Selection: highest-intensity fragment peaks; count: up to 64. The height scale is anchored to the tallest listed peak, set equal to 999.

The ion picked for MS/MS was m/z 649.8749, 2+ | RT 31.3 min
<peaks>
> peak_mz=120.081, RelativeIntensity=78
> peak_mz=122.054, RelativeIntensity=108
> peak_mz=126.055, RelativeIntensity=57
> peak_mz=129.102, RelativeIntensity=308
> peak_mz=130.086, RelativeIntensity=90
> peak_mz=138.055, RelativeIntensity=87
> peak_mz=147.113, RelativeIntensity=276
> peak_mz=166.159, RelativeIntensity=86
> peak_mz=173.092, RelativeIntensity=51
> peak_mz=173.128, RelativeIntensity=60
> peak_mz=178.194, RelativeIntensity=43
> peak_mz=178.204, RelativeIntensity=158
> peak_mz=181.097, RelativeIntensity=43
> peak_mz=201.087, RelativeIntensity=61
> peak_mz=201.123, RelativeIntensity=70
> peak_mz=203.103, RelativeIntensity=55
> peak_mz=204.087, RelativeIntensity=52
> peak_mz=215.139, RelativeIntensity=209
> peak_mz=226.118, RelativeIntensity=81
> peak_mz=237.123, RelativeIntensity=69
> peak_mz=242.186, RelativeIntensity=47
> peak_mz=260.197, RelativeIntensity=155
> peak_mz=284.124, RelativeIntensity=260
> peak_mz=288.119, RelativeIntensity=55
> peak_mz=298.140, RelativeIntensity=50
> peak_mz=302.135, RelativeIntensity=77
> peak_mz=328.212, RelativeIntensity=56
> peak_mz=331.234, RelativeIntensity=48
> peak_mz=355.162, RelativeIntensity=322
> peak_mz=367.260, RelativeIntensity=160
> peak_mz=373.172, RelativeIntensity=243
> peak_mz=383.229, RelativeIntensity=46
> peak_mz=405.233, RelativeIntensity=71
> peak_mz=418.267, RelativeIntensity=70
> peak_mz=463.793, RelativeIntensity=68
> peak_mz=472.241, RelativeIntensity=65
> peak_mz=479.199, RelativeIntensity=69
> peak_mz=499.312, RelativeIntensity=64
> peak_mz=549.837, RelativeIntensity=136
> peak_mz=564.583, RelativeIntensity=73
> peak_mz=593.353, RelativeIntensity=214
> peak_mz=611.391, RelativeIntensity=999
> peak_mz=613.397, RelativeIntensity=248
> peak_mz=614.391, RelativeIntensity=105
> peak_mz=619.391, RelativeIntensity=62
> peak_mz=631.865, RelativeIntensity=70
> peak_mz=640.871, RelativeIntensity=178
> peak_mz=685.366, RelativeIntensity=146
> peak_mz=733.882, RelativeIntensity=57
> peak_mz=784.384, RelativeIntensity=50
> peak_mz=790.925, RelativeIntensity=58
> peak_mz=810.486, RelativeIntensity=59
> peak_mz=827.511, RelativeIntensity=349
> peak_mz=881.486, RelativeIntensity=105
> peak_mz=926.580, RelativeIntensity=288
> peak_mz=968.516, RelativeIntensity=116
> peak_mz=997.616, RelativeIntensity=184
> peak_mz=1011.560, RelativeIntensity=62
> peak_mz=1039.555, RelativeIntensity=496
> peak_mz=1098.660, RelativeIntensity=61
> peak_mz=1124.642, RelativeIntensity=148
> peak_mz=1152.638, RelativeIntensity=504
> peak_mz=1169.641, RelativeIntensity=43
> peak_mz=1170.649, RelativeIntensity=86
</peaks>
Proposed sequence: [Acetyl]-ASTAVGRPVSALK
Match probability: 99%
Modifications: acetylation on the N-terminus
Elemental formula: C56H99N17O18
Theoretical neutral mass: 1297.7354 Da
Intensity explained: 60%
Protein: PCI domain-containing protein (LOC112280302, A0A2K1KSV0)
Position in protein: 2-14
Species: Physcomitrium patens
Measured neutral mass: 1297.735 Da
Order taken from the database: G6-R7, P8-V9
Ions assigned:
mz,ion
129.10,y1-H2O
130.09,y1-NH3
147.11,y1
173.09,a2
201.09,b2
242.19,y2-H2O
260.20,y2
284.12,b3-H2O
302.14,b3
331.23,y3
355.16,b4-H2O
373.17,b4
418.27,y4
463.79,y9²⁺
472.24,b5
499.31,y10²⁺
549.84,y11²⁺
593.35,y12²⁺
614.39,y6
640.87,precursor-H2O²⁺
685.37,b7
810.49,y8-NH3
827.51,y8
881.49,b9
926.58,y9
968.52,b10
997.62,y10
1011.56,a11
1039.56,b11
1098.66,y11
1124.64,a12
1152.64,b12

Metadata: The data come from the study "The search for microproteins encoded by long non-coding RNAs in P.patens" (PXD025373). The sample comes from Physcomitrium patens. Experimental condition: material: gametophore; extract: endogenous peptides. Enzyme: none (no digestion step). Instrument: Q Exactive HF, HCD.